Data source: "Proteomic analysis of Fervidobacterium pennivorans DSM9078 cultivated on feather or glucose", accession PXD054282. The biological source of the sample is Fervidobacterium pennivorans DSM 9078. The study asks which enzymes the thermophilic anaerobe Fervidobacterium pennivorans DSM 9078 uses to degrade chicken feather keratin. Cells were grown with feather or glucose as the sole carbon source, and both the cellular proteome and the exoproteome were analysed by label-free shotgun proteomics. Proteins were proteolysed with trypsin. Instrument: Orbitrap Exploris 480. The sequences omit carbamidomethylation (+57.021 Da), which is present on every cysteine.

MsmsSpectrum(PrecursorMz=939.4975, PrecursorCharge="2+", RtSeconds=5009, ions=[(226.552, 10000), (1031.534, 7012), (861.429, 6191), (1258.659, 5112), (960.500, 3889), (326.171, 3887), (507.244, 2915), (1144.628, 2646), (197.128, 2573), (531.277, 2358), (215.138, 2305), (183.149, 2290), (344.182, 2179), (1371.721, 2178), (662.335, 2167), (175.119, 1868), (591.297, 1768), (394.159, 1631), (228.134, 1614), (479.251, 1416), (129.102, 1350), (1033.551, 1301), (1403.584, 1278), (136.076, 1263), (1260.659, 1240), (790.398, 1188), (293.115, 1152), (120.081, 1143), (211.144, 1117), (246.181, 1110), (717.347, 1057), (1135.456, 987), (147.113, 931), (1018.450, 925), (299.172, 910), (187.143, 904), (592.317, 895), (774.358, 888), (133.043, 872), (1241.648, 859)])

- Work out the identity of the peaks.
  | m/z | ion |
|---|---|
| 147.113 | y1+ +K |
| 246.181 | y2+ +V |
| 591.297 | y5+ +SEE |
| 662.335 | y6+ +A |
| 790.398 | y7+ +Q |
| 861.429 | y8+ +A |
| 960.500 | y9+ +V |
| 1031.534 | y10+ +A |
| 1144.628 | y11+ +L |
| 1258.659 | y12+ +N |
| 215.138 | b2+ +LT |
| 344.182 | b3+ +E |
| 507.244 | b4+ +Y |
| 129.102 | y1-H2O+ |
| 1241.648 | y12-NH3+ |
| 197.128 | b2-H2O+ |
| 326.171 | b3-H2O+ |
| 717.347 | b6-NH3+ |
| 187.143 | a2+ |
| 479.251 | a4+ |
| 228.134 | internal-IN |
| 293.115 | internal-EY |
| 299.172 | internal-NLA |
| 394.159 | internal-TEY |
| 136.076 | Imm-Y |

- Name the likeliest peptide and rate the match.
  LTEYINLAVAQASEEVK [99%]

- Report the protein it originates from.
  Uncharacterized protein (Ferpe_1377, H9UD60), residues 138 to 154.

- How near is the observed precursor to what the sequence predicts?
  From the calculated m/z, 939.4964, an error of +1.2 ppm follows.

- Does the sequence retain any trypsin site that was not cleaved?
  None.